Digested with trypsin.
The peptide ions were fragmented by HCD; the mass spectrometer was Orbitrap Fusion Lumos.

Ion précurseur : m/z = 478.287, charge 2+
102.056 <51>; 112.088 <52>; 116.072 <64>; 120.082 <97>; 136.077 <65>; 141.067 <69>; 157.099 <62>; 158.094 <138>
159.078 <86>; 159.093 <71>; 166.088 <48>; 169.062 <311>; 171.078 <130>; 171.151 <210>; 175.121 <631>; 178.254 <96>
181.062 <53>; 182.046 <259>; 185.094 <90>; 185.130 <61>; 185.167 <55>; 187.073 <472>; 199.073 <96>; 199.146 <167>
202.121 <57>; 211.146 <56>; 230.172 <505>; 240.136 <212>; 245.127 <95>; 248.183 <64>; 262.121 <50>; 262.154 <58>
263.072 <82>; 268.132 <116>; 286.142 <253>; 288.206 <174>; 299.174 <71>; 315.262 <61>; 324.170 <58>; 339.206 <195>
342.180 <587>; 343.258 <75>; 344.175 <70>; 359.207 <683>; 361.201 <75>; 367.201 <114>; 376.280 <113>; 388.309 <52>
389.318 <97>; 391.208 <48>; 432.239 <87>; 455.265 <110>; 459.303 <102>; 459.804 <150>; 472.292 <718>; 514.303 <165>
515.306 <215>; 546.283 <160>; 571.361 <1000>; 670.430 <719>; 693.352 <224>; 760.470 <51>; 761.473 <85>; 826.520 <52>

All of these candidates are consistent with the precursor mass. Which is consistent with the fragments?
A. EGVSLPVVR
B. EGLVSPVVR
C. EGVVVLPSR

C, which is EGVVVLPSR.

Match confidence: 0.99
Explained peaks:
- 175.121: y1
- 262.154: y2
- 359.207: y3
- 472.292: y4
- 571.361: y5
- 670.430: y6
- 826.520: y8
- 187.073: b2
- 286.142: b3
- 158.094: y1-NH3
- 245.127: y2-NH3
- 342.180: y3-NH3
- 455.265: y4-NH3
- 169.062: b2-H2O
- 268.132: b3-H2O
- 367.201: b4-H2O
- 102.056: a1
- 159.078: a2
- 157.099: int(GV)
- 171.151: int(VV-CO)
- 185.094: int(PS)
- 199.146: int(VV)
- 211.146: int(LP)
- 112.088: R-NH3 immonium